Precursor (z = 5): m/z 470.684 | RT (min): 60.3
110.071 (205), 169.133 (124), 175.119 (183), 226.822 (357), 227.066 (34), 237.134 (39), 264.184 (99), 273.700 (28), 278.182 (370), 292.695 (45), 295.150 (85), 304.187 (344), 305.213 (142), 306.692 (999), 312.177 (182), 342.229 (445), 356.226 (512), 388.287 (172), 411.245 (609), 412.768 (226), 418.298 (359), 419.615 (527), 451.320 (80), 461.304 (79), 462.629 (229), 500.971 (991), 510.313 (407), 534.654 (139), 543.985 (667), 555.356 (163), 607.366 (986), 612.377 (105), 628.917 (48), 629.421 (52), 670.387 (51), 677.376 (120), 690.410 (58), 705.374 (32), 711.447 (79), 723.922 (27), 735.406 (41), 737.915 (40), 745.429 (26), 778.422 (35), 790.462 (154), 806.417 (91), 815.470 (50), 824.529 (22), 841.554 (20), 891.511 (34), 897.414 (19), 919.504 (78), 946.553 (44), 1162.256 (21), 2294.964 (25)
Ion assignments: {"Imm-H": 110.071, "y1": 175.119, "VH internal": 237.134, "b2²⁺": 278.182, "y2-NH3": 295.150, "y5²⁺": 304.187, "cleaved tag": 305.213, "b3²⁺": 306.692, "y2": 312.177, "b4²⁺": 356.226, "y3": 411.245, "b5²⁺": 412.768, "b1": 418.298, "b6³⁺": 419.615, "b7³⁺": 462.629, "b8³⁺": 500.971, "y4": 510.313, "b9³⁺": 543.985, "b2": 555.356, "y5": 607.366, "b3": 612.377, "b6²⁺": 628.917, "b6²⁺ 13C": 629.421, "K[+304.2071]ED internal": 677.376, "b4": 711.447, "LK[+304.2071]ED internal": 790.462, "K[+304.2071]EDE internal": 806.417, "b9²⁺": 815.470, "b5": 824.529}
ID: [+304.2071]-LHGVLK[+304.2071]EDELPVVHR [near certain]
Explained intensity: 81% | Bond coverage: 14 of 14 | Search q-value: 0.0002 | Protein: Uncharacterized protein (Bd1355, Q6MNA5) | Protein positions: 739-753 | Measured neutral mass: 2348.384 Da | Residues whose order the peaks leave open: none

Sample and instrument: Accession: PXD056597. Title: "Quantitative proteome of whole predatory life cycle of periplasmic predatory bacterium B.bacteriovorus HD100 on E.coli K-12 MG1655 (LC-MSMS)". Sample origin: Bdellovibrio bacteriovorus HD100. enzyme=trypsin. Mass spectrometer used: Orbitrap Fusion Lumos.